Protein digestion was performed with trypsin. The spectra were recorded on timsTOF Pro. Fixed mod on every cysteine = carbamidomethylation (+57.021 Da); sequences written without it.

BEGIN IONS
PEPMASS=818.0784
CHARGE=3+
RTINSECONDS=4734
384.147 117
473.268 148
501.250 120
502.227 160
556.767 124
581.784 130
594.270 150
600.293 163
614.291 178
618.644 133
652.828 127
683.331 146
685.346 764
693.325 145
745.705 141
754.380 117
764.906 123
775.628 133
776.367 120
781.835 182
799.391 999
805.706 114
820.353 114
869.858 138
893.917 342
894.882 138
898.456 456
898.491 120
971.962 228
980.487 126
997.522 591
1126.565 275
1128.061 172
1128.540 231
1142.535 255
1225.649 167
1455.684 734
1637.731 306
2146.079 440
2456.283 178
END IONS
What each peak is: 473.268 [y5+], 685.346 [y7+], 799.391 [y8+], 898.456 [y9+], 997.522 [y10+], 1126.565 [y11+], 614.291 [b11++], 1455.684 [b13+], 384.147 [internal NPDG]
Peptide: FFKPGMSFDVAVEVVNPDGTPAK (90%)
Monoisotopic mass: 2451.2144 Da; Precursor error: -0.4 ppm; Backbone bonds with an ion: 7 of 22; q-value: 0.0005; Protein match: Uncharacterized protein (LOC116042790, A0A8C9WZR1); Precursor neutral mass: 2451.213 Da